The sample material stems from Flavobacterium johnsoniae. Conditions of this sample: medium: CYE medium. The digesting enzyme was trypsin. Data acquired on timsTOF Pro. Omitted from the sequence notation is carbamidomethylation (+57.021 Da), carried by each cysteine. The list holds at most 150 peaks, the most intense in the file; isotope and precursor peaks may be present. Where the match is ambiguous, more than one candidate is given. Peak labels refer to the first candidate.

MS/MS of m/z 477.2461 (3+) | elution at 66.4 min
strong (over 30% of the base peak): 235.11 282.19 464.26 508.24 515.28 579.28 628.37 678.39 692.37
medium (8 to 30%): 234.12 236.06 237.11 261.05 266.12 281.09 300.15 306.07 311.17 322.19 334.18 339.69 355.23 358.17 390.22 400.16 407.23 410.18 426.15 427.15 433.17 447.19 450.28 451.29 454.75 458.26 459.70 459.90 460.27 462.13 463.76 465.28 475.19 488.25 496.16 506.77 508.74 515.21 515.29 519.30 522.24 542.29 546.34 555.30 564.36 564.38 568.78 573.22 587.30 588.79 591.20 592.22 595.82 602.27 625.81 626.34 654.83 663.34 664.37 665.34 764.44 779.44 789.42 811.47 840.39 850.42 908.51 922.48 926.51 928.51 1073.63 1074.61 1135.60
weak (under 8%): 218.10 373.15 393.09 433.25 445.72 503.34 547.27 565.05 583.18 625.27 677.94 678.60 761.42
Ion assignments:
m/z 282.19: y4++
m/z 322.19: y2
m/z 339.69: y5++
m/z 390.22: y6++
m/z 433.25: y3-NH3
m/z 450.28: y3
m/z 454.75: y7-H2O++
m/z 463.76: y7++
m/z 546.34: y4-NH3
m/z 678.39: y5
m/z 761.42: y6-H2O
m/z 779.44: y6
m/z 908.51: y7-H2O
m/z 926.51: y7
Candidate peptides:
1. NQNFFTDLKFR	0.99
Molecular formula: C66H96N18O18
Theoretical neutral mass: 1428.7150 Da
Mass error: +1.0 ppm
Share of listed intensity explained: 18%
Cleavages seen: 6 of 10
Protein match: SusC-like TonB-dependent receptor (Fjoh_3127, A5FF77)
Location: 624-634
Taxon: Flavobacterium johnsoniae
Precursor neutral mass: 1428.716 Da